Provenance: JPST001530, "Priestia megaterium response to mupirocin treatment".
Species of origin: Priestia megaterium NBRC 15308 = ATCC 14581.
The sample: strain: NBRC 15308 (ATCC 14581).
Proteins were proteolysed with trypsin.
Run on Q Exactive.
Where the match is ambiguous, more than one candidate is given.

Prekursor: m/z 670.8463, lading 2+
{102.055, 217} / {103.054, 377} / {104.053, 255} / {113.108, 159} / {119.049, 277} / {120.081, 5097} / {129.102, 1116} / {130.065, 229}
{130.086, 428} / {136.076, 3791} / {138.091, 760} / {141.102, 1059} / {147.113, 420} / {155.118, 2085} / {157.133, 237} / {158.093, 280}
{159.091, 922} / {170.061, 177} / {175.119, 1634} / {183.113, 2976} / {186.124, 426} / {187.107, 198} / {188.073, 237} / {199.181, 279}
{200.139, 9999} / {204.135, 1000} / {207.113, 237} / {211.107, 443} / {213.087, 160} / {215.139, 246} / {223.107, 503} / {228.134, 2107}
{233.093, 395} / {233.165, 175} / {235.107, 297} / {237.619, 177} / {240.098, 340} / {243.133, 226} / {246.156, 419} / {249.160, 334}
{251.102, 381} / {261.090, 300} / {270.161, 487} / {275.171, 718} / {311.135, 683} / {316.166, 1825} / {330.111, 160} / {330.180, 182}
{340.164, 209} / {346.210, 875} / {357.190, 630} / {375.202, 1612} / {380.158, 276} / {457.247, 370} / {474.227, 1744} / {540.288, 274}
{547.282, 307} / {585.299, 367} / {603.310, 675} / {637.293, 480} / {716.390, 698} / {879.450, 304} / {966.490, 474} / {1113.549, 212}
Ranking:
1) NLFSYIEQAAGK (confidence 99%)
Modifications: none | Chemical formula: C61H93N15O19 | Calculated mass: 1339.6772 Da | Bonds covered: 9 of 11
Fragment annotation: immonium E (102.06), immonium F (120.08), y1-H2O (129.10), y1-NH3 (130.09), immonium Y (136.08), y1 (147.11), y2-H2O (186.12), y2-NH3 (187.11), a2 (200.14), y2 (204.14), int. FS-CO (207.11), b2-NH3 (211.11), int. IE-CO (215.14), int. SY-CO (223.11), b2 (228.13), int. SY-H2O (233.09), int. FS (235.11), int. IE (243.13), int. SY (251.10), y3 (275.17), y4 (346.21), b3-H2O (357.19), b3 (375.20), y6-H2O (585.30), y6 (603.31), y7 (716.39), y8 (879.45), y9 (966.49), y10 (1113.55)